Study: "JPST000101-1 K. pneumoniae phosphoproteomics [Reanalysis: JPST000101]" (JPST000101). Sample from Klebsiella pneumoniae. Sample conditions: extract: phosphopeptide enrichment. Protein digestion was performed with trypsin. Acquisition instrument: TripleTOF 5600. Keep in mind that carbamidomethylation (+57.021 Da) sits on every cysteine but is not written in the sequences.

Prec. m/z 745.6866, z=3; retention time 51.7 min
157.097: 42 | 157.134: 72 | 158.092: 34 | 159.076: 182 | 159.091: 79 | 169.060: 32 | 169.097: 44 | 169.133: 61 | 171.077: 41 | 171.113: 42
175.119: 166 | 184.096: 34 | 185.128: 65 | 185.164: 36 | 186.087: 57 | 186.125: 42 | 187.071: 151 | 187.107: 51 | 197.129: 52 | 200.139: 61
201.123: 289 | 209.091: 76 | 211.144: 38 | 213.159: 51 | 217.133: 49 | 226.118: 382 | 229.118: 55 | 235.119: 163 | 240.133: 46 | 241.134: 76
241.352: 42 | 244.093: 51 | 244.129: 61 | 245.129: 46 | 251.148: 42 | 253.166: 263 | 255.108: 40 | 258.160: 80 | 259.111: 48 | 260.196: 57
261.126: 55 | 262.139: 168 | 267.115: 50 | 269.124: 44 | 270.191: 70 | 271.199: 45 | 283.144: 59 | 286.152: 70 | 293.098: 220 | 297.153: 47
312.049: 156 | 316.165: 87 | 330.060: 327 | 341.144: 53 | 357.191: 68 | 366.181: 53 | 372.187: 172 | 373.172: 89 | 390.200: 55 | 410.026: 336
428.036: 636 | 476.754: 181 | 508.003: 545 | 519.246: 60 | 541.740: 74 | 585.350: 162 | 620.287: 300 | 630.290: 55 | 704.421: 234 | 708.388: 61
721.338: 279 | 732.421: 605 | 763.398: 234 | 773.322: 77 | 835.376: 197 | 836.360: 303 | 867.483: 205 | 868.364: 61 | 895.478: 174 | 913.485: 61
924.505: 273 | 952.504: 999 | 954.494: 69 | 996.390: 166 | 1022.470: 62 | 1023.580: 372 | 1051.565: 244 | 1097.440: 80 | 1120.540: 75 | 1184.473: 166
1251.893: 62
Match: IRPFAFYGVSTCN(deam)TTEQDK
Confidence: almost certain
PTMs: deamidation on N13
Precursor error: +2.9 ppm
Share of listed intensity explained: 48%
Cleavages seen: 14 of 18
Observed mass: 2234.038 Da
Labelled peaks:
| m/z | ion |
|---|---|
| 175.12 | b3-H2O++ |
| 244.13 | y2-H2O+ |
| 253.17 | b2-NH3+ |
| 262.14 | y2+ |
| 270.19 | b2+ |
| 316.17 | internal-PFA |
| 366.18 | internal-FAF |
| 372.19 | y3-H2O+ |
| 373.17 | y3-NH3+ |
| 390.20 | y3+ |
| 476.75 | b8++ |
| 519.25 | y4+ |
| 585.35 | b5+ |
| 620.29 | y5+ |
| 704.42 | a6+ |
| 721.34 | y6+ |
| 732.42 | b6+ |
| 836.36 | y7+ |
| 867.48 | a7+ |
| 895.48 | b7+ |
| 924.51 | a8+ |
| 952.50 | b8+ |
| 996.39 | y8+ |
| 1023.58 | a9+ |
| 1051.57 | b9+ |
| 1097.44 | y9+ |
| 1184.47 | y10+ |